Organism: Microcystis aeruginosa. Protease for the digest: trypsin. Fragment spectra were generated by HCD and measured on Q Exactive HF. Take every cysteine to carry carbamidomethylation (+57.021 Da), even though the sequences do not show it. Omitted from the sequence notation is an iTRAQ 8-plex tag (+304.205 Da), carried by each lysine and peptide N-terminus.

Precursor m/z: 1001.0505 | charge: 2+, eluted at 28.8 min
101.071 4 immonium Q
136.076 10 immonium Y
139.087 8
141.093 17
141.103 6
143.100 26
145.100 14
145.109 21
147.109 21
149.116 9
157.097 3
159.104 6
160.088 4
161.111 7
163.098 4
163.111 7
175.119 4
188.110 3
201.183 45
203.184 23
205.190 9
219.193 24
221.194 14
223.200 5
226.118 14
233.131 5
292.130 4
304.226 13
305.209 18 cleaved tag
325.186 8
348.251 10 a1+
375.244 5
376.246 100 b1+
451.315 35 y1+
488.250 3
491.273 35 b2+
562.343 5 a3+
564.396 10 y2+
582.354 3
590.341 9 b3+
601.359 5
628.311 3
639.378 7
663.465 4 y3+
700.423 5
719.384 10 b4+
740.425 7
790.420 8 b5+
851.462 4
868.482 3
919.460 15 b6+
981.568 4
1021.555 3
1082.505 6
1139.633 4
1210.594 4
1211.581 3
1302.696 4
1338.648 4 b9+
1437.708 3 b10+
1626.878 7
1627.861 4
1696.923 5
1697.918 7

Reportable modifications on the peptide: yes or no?
No, none to report.

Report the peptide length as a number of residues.
12 residues in total.

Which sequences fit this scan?
ADVEAEYQQVLK
Chance of being right: 90%
Likely also present: APQVYSAIQTGMK (2+), giving y2+ 582.354, b3+ 601.359, y3+ 639.378, b4+ 700.423, y4+ 740.425, y5+ 868.482, y6+ 981.568, b7+ 1021.555, y8+ 1139.633, y9+ 1302.696, y12+ 1626.878